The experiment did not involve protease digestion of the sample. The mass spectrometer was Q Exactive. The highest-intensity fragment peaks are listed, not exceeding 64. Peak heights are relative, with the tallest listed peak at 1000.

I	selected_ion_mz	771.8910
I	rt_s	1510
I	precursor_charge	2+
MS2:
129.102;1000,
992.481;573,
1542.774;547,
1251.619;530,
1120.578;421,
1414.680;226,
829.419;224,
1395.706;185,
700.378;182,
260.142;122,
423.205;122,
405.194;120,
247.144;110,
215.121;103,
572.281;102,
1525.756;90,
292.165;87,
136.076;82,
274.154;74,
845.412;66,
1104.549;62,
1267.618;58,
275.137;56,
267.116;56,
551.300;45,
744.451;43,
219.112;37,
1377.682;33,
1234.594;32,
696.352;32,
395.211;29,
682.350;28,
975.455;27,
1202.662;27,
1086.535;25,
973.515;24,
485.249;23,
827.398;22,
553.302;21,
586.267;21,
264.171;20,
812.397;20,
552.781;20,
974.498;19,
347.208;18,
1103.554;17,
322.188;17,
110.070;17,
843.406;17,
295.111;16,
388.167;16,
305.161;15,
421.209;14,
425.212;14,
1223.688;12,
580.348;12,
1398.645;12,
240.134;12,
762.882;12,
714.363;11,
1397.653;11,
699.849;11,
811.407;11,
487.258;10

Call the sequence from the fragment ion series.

Converting the precursor at m/z 771.8910 (2+) to neutral mass gives 1541.767 Da.

Start at 19.018 (water plus a proton) and follow the y series from the C-terminus:
y2 322.188: +303.170 = possibly F + R
y3 485.249: +163.061 = Y
y4 572.281: +87.032 = S
y5 700.378: +128.097 = K
y6 829.419: +129.041 = E
y7 992.481: +163.062 = Y
y8 1120.578: +128.097 = K
y9 1251.619: +131.041 = M
y10 1414.680: +163.061 = Y
MH+ - last y ion: 128.09 = K

b series, read from the N-terminus, starting from a proton (1.007):
b2 292.165: +291.158 = possibly K + Y
b3 423.205: +131.040 = M
b4 551.300: +128.095 = K
b5 714.363: +163.063 = Y
b6 843.406: +129.043 = E

That gives KYMKYEKSY<303.170>; these steps do not settle the rest.

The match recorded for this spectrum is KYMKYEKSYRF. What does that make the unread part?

RF accounts for the 303.170 gap (calc. 303.170).
Whole peptide: calculated 1541.770 Da, measured 1541.767.

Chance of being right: 99%
Assignments: 322.19: y2 | 485.25: y3 | 572.28: y4 | 700.38: y5 | 829.42: y6 | 992.48: y7 | 1120.58: y8 | 1251.62: y9 | 1414.68: y10 | 292.17: b2 | 423.21: b3 | 551.30: b4 | 714.36: b5 | 843.41: b6 | 305.16: y2-NH3 | 811.41: y6-H2O | 812.40: y6-NH3 | 975.46: y7-NH3 | 1103.55: y8-NH3 | 1234.59: y9-NH3 | 1397.65: y10-NH3 | 274.15: b2-H2O | 275.14: b2-NH3 | 405.19: b3-H2O | 696.35: b5-H2O | 264.17: a2 | 395.21: a3 | 762.88: precursor-H2O++ | 1542.77: precursor | 260.14: internal-MK | 267.12: internal-YM-CO | 295.11: internal-YM | 421.21: internal-KYE | 586.27: internal-YMKY | 136.08: immonium Y | 1398.65: y10-NH3 isotope